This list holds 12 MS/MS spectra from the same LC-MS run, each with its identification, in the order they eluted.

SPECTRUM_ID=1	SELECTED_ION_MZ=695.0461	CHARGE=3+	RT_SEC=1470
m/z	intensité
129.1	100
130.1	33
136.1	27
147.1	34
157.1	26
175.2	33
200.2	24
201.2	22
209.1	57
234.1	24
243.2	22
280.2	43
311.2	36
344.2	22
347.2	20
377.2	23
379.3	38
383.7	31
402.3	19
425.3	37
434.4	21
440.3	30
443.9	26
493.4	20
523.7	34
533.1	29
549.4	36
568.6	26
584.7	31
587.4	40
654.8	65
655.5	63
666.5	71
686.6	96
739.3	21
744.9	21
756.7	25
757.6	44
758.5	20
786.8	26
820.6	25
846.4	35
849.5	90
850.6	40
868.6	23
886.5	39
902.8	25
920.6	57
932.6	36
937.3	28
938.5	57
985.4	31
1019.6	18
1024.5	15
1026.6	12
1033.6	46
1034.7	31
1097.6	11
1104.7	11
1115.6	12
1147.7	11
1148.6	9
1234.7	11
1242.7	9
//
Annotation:
y_1-H2O 129.1
y_1 147.1
b_2 209.1
b_3 280.2
b_10++ 533.1
b_13++ 666.5
y_17++ 846.4
y_9 849.5
y_9 13C 850.6
y_18++ 902.8
y_10 920.6
y_19++ 938.5
y_11 1019.6
y_12 1147.7
y_12 13C 1148.6
b_12 1234.7
Top candidate: AHALGGDWKQVAPAGAHVAVK (prob. 99%)
Elemental formula: C94H147N29O25

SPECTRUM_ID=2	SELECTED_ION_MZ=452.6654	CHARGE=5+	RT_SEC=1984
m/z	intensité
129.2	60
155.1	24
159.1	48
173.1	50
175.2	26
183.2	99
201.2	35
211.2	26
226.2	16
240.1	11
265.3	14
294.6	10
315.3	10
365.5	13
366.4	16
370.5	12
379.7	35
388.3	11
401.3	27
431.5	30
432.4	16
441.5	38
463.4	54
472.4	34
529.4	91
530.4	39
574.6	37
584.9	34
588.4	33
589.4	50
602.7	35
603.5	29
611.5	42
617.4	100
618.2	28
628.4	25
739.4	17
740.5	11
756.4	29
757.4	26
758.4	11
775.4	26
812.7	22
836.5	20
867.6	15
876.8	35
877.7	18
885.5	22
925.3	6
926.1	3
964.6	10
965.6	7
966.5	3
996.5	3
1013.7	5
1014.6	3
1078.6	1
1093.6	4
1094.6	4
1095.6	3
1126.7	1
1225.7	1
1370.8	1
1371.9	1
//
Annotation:
y_1-H2O 129.2
a_2 173.1
b_2-H2O 183.2
b_2 201.2
y_4++ 265.3
y_4 529.4
y_4 13C 530.4
y_15+++ 584.9
y_16+++ 617.4
y_5 628.4
y_6-NH3 739.4
y_6 756.4
y_13++ 812.7
y_15-H2O++ or y_7-H2O 867.6
y_15++ 876.8
y_7 885.5
y_16++ 925.3
y_8-NH3 996.5
y_8 1013.7
y_8 13C 1014.6
y_9 1126.7
y_11 1370.8
y_11 13C 1371.9
Top candidate: LSPLPGAPRPFLKEQVPERK (prob. 99%)
Elemental formula: C104H171N29O27

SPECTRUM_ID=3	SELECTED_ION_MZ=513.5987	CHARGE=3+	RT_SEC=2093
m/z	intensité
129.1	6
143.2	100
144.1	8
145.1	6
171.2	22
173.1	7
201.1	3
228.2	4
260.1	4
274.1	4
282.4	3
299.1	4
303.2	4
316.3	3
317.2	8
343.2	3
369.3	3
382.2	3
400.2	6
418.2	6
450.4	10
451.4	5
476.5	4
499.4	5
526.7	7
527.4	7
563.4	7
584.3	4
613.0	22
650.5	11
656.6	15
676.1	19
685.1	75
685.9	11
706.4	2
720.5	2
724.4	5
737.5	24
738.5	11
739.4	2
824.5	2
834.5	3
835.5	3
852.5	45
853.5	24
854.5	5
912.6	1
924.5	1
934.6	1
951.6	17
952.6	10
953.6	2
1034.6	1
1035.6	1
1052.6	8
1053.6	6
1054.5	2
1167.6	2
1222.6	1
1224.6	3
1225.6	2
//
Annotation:
y_1-H2O 129.1
a_2 143.2
b_2 171.2
b_3 228.2
y_4++ 282.4
y_2 303.2
y_6++ 369.3
y_3 450.4
y_8++ 476.5
y_9++ 526.7
y_4 563.4
y_10++ 584.3
y_11++ 613.0
y_5 650.5
y_12++ 656.6
y_13-H2O++ 676.1
y_13++ 685.1
y_6-NH3 720.5
y_6 737.5
y_6 13C 738.5
y_7-H2O 834.5
y_7-NH3 835.5
y_7 852.5
y_7 13C 853.5
y_8 951.6
y_8 13C 952.6
y_9 1052.6
y_9 13C 1053.6
y_10 1167.6
y_11 1224.6
y_11 13C 1225.6
Top candidate: GLGSGDTVDSSIFRK (prob. 99%)
Elemental formula: C65H107N19O24

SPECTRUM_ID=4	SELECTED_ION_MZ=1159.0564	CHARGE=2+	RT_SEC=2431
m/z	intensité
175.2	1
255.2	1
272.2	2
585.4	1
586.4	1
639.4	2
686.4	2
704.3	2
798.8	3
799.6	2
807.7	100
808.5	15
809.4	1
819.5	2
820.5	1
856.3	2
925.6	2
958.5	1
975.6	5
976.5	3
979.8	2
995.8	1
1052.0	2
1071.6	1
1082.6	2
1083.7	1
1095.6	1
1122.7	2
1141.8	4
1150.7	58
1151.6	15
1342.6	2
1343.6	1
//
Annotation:
y_1 175.2
y_2 272.2
y_14++ 807.7
y_7 819.5
y_7 13C 820.5
y_8 975.6
y_8 13C 976.5
b_11-NH3 1082.6
b_11-NH3 13C 1083.7
b_13 1342.6
b_13 13C 1343.6
Top candidate: QSQSTGDPQGLQDRPSCFIPR (prob. 90%)
Elemental formula: C96H153N31O34S

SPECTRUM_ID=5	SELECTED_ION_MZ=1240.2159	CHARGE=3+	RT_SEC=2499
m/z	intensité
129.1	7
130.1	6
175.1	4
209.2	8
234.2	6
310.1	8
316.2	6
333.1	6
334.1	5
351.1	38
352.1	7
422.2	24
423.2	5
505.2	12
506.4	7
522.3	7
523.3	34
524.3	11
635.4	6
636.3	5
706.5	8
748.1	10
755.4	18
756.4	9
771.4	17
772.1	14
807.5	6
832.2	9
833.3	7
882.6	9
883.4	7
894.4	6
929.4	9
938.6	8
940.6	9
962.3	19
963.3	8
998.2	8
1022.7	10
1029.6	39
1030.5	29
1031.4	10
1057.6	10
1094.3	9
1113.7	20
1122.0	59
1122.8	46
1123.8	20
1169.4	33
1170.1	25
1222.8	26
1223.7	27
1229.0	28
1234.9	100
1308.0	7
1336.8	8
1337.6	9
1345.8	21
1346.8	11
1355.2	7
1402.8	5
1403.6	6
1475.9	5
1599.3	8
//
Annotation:
y_1-H2O 129.1
b_3-H2O 333.1
b_3 351.1
b_3 13C 352.1
b_4 422.2
b_4 13C 423.2
b_5-H2O or y_5-NH3 505.2
y_5 522.3
b_5 523.3
b_5 13C 524.3
y_6 635.4
y_7 706.5
b_26+++ 962.3
y_10 1029.6
y_10 13C 1030.5
b_19++ 1057.6
y_19++ 1113.7
y_32+++ 1169.4
b_24-H2O++ 1336.8
b_24++ 1345.8
y_13 1403.6
Top candidate: VNHATPSAAYAHSADRDWYSDNEMPPEALSQGCK (prob. 90%)
Elemental formula: C158H232N46O55S2

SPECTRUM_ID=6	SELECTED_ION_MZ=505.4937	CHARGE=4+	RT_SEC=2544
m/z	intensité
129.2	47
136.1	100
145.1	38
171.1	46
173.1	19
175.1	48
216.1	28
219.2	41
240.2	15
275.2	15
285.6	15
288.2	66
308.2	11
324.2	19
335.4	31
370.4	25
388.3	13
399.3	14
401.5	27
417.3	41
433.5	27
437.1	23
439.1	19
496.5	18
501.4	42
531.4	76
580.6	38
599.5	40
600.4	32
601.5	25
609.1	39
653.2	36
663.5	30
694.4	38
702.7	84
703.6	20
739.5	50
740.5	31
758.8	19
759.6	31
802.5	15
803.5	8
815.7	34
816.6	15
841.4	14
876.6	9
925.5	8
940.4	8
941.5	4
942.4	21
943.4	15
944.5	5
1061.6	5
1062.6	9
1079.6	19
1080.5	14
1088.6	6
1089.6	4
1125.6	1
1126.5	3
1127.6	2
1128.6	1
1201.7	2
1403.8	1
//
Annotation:
y_1 175.1
y_2 288.2
y_3-H2O or b_4-H2O 399.3
y_3 417.3
parent-H2O++++ 501.4
y_5 531.4
y_12++ 609.1
b_13++ 653.2
y_15++ 758.8
Top candidate: ESEASTPTATEAEALGGELR (prob. 90%)
Elemental formula: C82H135N23O36

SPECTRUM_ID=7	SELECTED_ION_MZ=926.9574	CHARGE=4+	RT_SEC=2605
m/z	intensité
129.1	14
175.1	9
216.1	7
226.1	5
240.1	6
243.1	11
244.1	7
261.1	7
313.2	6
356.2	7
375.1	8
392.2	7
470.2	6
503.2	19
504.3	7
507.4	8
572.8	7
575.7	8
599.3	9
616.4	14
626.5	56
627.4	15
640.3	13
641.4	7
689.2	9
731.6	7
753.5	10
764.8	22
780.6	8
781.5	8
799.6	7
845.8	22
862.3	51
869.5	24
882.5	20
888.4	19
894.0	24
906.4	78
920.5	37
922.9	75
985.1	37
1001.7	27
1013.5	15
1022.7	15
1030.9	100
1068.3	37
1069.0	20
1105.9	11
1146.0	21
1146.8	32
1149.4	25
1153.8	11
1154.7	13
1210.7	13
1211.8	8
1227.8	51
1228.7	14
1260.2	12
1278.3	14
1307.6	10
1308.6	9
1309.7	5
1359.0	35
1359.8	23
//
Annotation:
y_1 175.1
b_2-H2O 243.1
b_2 261.1
b_3 375.1
y_4 or b_4 503.2
y_8++ 507.4
y_9++ 575.7
b_5-NH3 599.3
b_5 616.4
y_10++ 626.5
y_5 640.3
y_5 13C 641.4
y_17+++ 689.2
y_6 753.5
y_19+++ 764.8
b_22+++ 780.6
y_7 882.5
y_24+++ 906.4
parent-H2O++++ 922.9
b_19++ or b_27+++ 985.1
y_27+++ 1001.7
y_8 1013.5
b_28+++ 1022.7
y_28+++ 1030.9
y_29+++ or b_29+++ 1068.3
y_19++ 1146.0
b_23++ 1227.8
b_24++ 1278.3
y_24++ 1359.0
Top candidate: MENQLSASKPTGGLPETAREQLDTHMELHSQLR (prob. 99%)
Elemental formula: C154H254N48O54S2

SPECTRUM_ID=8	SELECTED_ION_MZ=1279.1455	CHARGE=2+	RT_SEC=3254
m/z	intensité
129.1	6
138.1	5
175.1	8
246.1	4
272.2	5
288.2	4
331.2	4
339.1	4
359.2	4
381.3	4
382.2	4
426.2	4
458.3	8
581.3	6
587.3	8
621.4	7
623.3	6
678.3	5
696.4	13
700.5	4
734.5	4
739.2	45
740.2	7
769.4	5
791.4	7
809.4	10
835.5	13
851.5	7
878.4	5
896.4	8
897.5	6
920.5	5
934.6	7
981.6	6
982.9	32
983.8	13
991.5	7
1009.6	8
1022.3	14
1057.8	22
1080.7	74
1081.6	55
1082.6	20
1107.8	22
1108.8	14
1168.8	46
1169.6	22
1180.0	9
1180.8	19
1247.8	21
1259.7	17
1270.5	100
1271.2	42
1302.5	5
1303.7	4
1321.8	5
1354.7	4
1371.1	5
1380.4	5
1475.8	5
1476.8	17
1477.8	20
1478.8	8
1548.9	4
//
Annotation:
y_1 175.1
y_2 288.2
b_4-H2O 426.2
y_4 458.3
b_5 581.3
y_5 621.4
b_6-H2O 678.3
b_6 696.4
y_6 734.5
b_7-H2O 791.4
b_7 809.4
y_7 835.5
b_8-H2O 878.4
b_8 896.4
b_8 13C 897.5
y_8 934.6
a_9 981.6
b_9-H2O 991.5
b_9 1009.6
y_19++ 1057.8
y_11 1259.7
parent-H2O++ 1270.5
y_14 1548.9
Top candidate: EGKEHDLSISSDSTHVTLYGLLR (prob. 99%)
Elemental formula: C110H177N31O39

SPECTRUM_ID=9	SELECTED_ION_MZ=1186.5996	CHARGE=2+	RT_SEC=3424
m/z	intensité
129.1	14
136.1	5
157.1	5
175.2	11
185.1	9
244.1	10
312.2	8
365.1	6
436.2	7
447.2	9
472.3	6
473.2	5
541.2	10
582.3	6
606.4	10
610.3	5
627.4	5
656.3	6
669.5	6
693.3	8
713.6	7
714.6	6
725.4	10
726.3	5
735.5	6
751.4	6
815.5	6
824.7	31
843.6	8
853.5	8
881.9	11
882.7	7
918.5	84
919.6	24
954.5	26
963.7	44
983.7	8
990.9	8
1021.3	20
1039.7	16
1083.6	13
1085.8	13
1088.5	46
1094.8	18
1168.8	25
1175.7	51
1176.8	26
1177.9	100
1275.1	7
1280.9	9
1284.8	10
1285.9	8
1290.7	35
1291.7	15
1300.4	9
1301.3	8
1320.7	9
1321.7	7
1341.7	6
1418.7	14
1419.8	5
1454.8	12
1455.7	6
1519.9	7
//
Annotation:
imm Y 136.1
y_1 175.2
b_2 185.1
y_3 436.2
b_4 447.2
a_5 582.3
y_5 606.4
b_5 610.3
b_6 725.4
b_6 13C 726.3
y_14-H2O++ 751.4
y_15-H2O++ 815.5
y_15++ 824.7
b_7 853.5
y_16++ 881.9
y_8 918.5
y_8 13C 919.6
b_8 954.5
y_17++ 963.7
y_18++ 1021.3
y_19-H2O++ 1085.8
y_10 1088.5
y_19++ 1094.8
y_11 1175.7
y_11 13C 1176.8
parent-H2O++ 1177.9
y_12 1290.7
y_12 13C 1291.7
b_12 1341.7
y_13 1418.7
y_13 13C 1419.8
b_13 1454.8
b_13 13C 1455.7
y_14 1519.9
Top candidate: ALFDYDKTKDSGLPSQGLNFR (prob. 99%)
Elemental formula: C106H162N28O34

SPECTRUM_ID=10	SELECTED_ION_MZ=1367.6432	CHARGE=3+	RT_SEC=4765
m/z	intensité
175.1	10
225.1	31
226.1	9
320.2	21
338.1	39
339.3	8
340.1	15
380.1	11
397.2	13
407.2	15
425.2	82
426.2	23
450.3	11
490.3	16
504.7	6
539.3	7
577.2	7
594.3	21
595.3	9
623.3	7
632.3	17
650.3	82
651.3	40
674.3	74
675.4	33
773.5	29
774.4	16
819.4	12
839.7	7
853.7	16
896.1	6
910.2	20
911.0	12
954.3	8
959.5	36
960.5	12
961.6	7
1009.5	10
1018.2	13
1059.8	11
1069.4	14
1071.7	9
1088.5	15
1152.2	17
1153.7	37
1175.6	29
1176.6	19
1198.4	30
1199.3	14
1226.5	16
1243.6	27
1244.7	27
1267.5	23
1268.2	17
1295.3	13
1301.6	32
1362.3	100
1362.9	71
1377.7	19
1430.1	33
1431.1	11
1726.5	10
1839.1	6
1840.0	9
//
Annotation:
y_1 175.1
b_3-H2O 320.2
b_3 338.1
a_4 397.2
b_4-H2O 407.2
b_4 425.2
b_4 13C 426.2
y_4 490.3
y_5 577.2
b_6-H2O 632.3
b_6 650.3
b_6 13C 651.3
y_6 674.3
y_6 13C 675.4
y_7 773.5
y_7 13C 774.4
b_16++ or y_16++ 853.7
b_17++ 910.2
y_9 959.5
y_9 13C 960.5
b_19++ 1018.2
b_20-H2O++ 1059.8
b_10 1071.7
y_10 1088.5
y_11 1175.6
y_11 13C 1176.6
b_23++ or y_23++ 1198.4
y_35+++ or b_12-NH3 1226.5
b_12 1243.6
b_12 13C 1244.7
y_24++ 1267.5
b_26++ 1362.9
y_13 1377.7
y_27++ 1430.1
y_33++ 1726.5
y_35++ 1839.1
Top candidate: LSHSPQPPNLGDPVEHLSETSGDSLEAMSEGEVPSPFAR (prob. 99%)
Elemental formula: C175H270N48O64S

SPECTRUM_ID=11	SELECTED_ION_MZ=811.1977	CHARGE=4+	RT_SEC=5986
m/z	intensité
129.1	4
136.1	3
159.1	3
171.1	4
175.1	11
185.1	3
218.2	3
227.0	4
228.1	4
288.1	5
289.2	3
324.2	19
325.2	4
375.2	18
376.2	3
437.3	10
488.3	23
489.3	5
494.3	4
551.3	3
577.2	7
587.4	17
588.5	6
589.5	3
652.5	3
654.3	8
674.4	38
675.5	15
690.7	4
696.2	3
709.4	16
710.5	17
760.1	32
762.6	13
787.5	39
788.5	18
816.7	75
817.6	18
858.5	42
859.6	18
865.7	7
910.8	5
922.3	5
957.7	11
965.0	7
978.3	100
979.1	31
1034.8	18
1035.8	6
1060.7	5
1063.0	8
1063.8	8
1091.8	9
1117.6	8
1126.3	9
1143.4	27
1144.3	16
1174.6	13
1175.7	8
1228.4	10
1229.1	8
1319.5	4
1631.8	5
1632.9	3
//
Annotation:
y_1 175.1
y_2 288.1
y_3 375.2
y_3 13C 376.2
y_4 488.3
y_4 13C 489.3
y_5 587.4
y_5 13C 588.5
y_6 674.4
y_6 13C 675.5
b_19+++ or y_14++ 709.4
b_12++ 710.5
b_13++ 760.1
b_21+++ 762.6
y_7 787.5
y_7 13C 788.5
b_14++ 816.7
y_8 858.5
y_8 13C 859.6
y_9 957.7
b_17++ 978.3
b_18++ 1034.8
y_10 1060.7
b_19++ 1063.0
b_20++ 1091.8
y_11 1117.6
b_21++ 1143.4
y_12 1174.6
y_12 13C 1175.7
b_23++ 1228.4
b_14 1631.8
b_14 13C 1632.9
Top candidate: LTNLNVDRNHLEVLPPEIGGCVALSVLSLR (prob. 98%)
Elemental formula: C142H241N41O43S

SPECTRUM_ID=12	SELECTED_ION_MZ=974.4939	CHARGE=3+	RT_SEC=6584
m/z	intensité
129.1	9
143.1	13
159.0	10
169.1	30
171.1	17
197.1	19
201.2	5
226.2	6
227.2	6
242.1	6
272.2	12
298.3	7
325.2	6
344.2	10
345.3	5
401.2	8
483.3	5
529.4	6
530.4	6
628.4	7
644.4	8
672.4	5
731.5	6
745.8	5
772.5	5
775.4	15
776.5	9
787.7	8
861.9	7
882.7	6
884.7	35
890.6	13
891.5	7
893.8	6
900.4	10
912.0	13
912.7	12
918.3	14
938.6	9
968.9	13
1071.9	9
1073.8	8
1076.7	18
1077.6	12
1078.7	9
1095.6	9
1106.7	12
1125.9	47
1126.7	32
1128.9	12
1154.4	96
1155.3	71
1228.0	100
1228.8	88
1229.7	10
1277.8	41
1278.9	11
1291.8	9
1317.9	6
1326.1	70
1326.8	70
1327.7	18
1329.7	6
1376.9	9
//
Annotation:
a_2 143.1
imm W 159.0
b_2 171.1
b_3 272.2
y_5 644.4
b_7 672.4
y_6 775.4
y_6 13C 776.5
y_7 890.6
y_7 13C 891.5
parent-H2O+++ 968.9
y_8 1076.7
y_8 13C 1077.6
y_18++ 1125.9
y_19++ 1154.4
y_20++ 1228.0
b_23++ 1317.9
y_22++ 1326.1
Top candidate: GLTPVFGPYTRPTESELWDMWAVIR (prob. 90%)
Elemental formula: C136H201N33O37S

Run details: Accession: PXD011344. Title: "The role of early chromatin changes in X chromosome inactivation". Taxonomy: Mus musculus. Conditions of this sample: strain: TX1072 female embryonic stem cell line or derived clone; material: embryonic stem cell nuclear extract; extract: anti-FLAG immunoprecipitation, on-bead digest. Enzyme: trypsin. Acquisition details: instrument Orbitrap Fusion, fragmentation HCD. MS2 resolution: low (0.5 m/z tolerance).